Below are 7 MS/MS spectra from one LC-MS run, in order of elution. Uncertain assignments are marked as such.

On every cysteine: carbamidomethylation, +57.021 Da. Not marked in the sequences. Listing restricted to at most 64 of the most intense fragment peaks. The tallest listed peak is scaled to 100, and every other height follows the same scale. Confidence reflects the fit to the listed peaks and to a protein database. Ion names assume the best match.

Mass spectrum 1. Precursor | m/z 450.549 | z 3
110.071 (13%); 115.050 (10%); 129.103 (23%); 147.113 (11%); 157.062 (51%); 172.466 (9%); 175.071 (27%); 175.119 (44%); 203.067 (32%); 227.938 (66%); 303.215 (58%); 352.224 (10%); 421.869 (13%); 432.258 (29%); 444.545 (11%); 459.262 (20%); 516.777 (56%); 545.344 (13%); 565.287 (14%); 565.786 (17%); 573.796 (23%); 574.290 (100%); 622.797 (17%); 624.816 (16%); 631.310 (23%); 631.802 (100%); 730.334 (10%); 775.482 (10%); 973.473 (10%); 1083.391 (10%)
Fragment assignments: 175.12 = y1 +R; 303.22 = y2 +K; 432.26 = y3 +E; 545.34 = y4 +L; 459.26 = y7^2 +RES; 516.78 = y8^2 +N(+0.98); 574.29 = y9^2 +D; 631.80 = y10^2 +D; 203.07 = b2 +SD; 565.29 = y9-18^2; 622.80 = y10-18^2; 175.07 = a2; 444.55 = p-18^3; 565.79 = y9-18^2 isotope
Shortlist:
  SDDN(+0.98)RESLEKR (confidence 0.99)
Calculated mass: 1348.6219 Da
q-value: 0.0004
Observed mass: 1348.625 Da

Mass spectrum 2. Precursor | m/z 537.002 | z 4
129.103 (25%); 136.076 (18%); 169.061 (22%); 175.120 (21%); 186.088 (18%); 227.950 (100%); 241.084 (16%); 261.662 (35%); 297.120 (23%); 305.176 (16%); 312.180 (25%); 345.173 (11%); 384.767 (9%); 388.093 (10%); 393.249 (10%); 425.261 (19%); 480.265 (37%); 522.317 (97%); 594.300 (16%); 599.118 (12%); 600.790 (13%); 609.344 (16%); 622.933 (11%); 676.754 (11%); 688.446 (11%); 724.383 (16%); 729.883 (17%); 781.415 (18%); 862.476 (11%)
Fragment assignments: 175.12 = y1 +R; 312.18 = y2 +H; 425.26 = y3 +L; 522.32 = y4 +P; 261.66 = y4^2; 609.34 = y5 +S; 305.18 = y5^2; 724.38 = y6 +N(+0.98); 594.30 = y10^2; 729.88 = y13^2 +GLT; 169.06 = b2-18; 297.12 = b3-18; 186.09 = GQ internal; 136.08 = imm Y
Shortlist:
  EGQEDQGLTKDYGN(+0.98)SPLHR (confidence 0.85)
  other (confidence 0.15)
Calculated mass: 2143.9770 Da
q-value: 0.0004
Observed mass: 2143.979 Da

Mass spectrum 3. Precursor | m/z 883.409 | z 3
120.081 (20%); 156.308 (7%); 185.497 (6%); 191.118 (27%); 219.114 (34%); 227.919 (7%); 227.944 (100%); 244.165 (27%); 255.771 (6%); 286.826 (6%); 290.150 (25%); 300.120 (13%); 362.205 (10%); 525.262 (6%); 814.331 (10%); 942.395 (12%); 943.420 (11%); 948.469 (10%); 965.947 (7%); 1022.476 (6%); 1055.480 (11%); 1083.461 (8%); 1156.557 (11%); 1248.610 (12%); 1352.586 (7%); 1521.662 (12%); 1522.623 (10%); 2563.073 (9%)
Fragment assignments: 362.21 = y3 +SQK; 525.26 = y4 +Y; 814.33 = y6 +EC; 942.40 = y7 +Q; 1055.48 = y8 +L; 965.95 = y15^2; 1022.48 = y16^2 +I; 219.11 = b2 +AF; 290.15 = b3 +A; 191.12 = a2; 120.08 = imm F
Shortlist:
  AFAAGADIKEM(+15.99)QNQTLQECYSQK via the M+1 peak (confidence 0.90)
Calculated mass: 2646.2054 Da
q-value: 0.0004
Observed mass: 2647.205 Da (M+1 peak)

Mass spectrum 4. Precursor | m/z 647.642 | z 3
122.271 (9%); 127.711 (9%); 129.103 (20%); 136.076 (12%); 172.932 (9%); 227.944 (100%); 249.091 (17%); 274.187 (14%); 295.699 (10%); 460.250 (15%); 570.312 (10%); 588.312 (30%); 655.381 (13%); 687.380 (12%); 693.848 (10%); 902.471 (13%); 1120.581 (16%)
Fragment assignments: 274.19 = y2 +VR; 460.25 = y4 +GE; 588.31 = y5 +Q; 687.38 = y6 +V; 902.47 = y8 +NT; 1120.58 = y10 +FA; 249.09 = b2 +TM(+15.99)
Shortlist:
  TM(+15.99)EN(+0.98)AEKFANTVQGEVR (confidence 0.75)
  TM(+15.99)ENAEKFANTVQGEVR via the M+1 peak (confidence 0.15)
A deamidated peptide is hard to tell from a heavier isotope of the unmodified one.
Organism: Heterocephalus glaber
Observed mass: 1939.904 Da

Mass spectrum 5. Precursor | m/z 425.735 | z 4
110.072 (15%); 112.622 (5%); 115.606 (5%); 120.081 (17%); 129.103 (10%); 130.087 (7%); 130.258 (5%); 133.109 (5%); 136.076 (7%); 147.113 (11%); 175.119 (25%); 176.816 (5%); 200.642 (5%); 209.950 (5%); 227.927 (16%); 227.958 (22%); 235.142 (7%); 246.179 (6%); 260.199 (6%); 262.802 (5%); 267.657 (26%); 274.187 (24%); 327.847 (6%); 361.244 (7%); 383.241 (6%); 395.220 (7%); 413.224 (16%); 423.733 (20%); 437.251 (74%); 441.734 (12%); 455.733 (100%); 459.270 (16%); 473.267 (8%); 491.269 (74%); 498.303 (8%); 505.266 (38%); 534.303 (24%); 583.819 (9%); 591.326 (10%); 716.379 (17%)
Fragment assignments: 175.12 = y1 +R; 274.19 = y2 +V; 437.25 = y3 +Y; 534.30 = y4 +P; 267.66 = y4^2; 591.33 = y5 +G; 498.30 = b4; 716.38 = b6 +AM(+15.99); 455.73 = b8^2 +HG; 505.27 = b9^2 +V; 110.07 = imm H; 136.08 = imm Y
Shortlist:
  IRIDAM(+15.99)HGVVGPYVR via the M+1 peak (confidence 0.99)
Calculated mass: 1697.9035 Da
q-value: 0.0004
Observed mass: 1698.911 Da (M+1 peak)

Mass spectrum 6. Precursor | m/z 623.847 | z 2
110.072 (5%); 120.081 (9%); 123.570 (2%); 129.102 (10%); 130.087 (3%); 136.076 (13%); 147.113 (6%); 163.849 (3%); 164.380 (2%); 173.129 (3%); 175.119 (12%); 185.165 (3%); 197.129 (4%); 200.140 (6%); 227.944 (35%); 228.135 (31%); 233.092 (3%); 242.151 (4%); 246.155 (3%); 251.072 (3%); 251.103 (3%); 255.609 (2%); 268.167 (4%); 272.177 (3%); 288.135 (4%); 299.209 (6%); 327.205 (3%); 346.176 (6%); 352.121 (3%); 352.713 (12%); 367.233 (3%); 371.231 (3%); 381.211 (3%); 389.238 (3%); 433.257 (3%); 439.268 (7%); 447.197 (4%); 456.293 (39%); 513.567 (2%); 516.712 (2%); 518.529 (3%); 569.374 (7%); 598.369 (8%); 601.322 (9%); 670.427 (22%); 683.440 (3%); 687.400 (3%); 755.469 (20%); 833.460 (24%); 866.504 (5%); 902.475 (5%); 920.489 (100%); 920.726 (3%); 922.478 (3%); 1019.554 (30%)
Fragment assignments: 175.12 = y1 +R; 246.16 = y2 +A; 456.29 = y4 +PI; 569.37 = y5 +L; 670.43 = y6 +T; 833.46 = y7 +M(+31.99); 920.49 = y8 +S; 1019.55 = y9 +V; 228.14 = b3 +GGI; 327.21 = b4 +V; 439.27 = y4-17; 902.48 = y8-18; 200.14 = a3; 299.21 = a4
Shortlist:
  GGIVSM(+31.99)TLPIAR (confidence 0.90)
Calculated mass: 1245.6751 Da
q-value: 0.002
Organism: Heterocephalus glaber
Observed mass: 1245.679 Da

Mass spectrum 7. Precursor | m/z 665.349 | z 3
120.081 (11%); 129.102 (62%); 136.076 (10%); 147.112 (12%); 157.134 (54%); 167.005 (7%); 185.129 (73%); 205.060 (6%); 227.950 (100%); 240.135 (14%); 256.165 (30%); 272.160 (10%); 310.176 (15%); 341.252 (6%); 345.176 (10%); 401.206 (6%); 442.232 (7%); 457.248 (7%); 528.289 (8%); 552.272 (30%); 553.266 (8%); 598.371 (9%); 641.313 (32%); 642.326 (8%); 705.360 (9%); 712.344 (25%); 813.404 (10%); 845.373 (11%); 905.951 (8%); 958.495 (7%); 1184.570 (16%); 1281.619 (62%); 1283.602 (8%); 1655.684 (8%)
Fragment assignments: 147.11 = y1 +K; 310.18 = y2 +Y; 457.25 = y3 +F; 528.29 = y4 +A; 845.37 = y6 +DW(+15.99); 1184.57 = y9 +PEI; 1281.62 = y10 +P; 641.31 = y10^2; 705.36 = y11^2 +K; 813.40 = y13^2 +SE; 185.13 = b2 +LA; 256.17 = b3 +A; 129.10 = y1-18; 157.13 = a2; 272.16 = ALS internal; 345.18 = SEK internal; 401.21 = ALSE internal; 442.23 = SEKP internal; 552.27 = PPEID internal; 120.08 = imm F; 136.08 = imm Y
Shortlist:
  LAALSEKPPEIDW(+15.99)AFYK (confidence 0.70)
  other (confidence 0.30)
Observed mass: 1993.025 Da

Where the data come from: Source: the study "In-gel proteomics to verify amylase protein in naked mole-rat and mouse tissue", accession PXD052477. Organisms in this study: Mus musculus and Heterocephalus glaber. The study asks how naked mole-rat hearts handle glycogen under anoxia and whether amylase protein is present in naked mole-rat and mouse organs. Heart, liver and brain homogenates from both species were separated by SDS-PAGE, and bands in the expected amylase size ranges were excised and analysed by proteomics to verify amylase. The sample: extract: in-gel tryptic digest. The protease here was trypsin. The mass spectrometer used was Orbitrap Exploris 480, with HCD as the fragmentation method.